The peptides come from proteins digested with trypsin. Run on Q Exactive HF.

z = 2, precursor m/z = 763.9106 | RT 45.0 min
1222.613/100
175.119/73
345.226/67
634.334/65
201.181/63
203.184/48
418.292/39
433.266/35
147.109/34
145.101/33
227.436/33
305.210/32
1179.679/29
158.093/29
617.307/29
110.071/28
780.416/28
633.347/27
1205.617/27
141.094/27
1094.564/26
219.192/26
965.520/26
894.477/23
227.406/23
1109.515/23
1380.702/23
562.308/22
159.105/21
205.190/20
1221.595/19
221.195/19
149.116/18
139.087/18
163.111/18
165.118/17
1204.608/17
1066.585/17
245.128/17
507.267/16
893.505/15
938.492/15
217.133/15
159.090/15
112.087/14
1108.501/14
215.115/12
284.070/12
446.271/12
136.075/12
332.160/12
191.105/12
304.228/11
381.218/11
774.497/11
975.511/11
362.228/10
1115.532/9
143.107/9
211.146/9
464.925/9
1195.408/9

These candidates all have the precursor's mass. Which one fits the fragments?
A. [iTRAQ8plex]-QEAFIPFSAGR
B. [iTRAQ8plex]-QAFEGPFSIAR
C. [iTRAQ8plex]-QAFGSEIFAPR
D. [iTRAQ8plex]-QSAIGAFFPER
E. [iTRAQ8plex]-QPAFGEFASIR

A, [iTRAQ8plex]-QEAFIPFSAGR.

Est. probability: 99%
Peak identities: 112.09 immonium R-NH3; 158.09 y1-NH3; 175.12 y1; 215.12 y2-NH3; 305.21 intact tag; 332.16 internal-PFS; 433.27 b1; 562.31 b2; 617.31 y6-NH3; 633.35 b3; 634.33 y6; 780.42 b4; 893.51 b5; 894.48 y8; 965.52 y9; 1094.56 y10